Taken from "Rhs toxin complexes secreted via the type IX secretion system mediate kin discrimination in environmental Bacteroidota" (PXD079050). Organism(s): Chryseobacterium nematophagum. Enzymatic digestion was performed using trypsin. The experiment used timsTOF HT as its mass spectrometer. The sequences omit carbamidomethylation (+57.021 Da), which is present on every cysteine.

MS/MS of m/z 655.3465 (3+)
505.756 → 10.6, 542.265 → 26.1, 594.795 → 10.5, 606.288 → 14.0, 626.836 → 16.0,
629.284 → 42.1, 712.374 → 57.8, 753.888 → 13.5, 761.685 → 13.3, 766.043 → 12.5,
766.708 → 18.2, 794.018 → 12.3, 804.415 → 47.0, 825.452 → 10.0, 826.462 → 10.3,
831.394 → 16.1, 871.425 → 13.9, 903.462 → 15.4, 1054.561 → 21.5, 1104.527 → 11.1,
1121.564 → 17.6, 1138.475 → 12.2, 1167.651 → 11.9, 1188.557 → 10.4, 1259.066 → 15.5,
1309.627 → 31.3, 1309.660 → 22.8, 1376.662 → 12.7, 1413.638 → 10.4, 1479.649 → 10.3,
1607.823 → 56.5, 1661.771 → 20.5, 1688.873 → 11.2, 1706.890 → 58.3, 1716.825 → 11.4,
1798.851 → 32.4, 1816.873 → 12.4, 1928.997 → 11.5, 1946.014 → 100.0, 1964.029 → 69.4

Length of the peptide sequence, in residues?
17 amino acid residues.

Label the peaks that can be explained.
542.265: y4
626.836: b11²⁺
712.374: y6
753.888: y13²⁺
804.415: y14²⁺
825.452: y7
826.462: y7 13C
1054.561: y9
1121.564: b10-H2O
1167.651: y10
1309.660: b12
1607.823: y14
1688.873: y15-H2O
1706.890: y15
1964.029: prec

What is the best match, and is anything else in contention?
#1 EKVTSDHLTQLGLTEHR - 0.99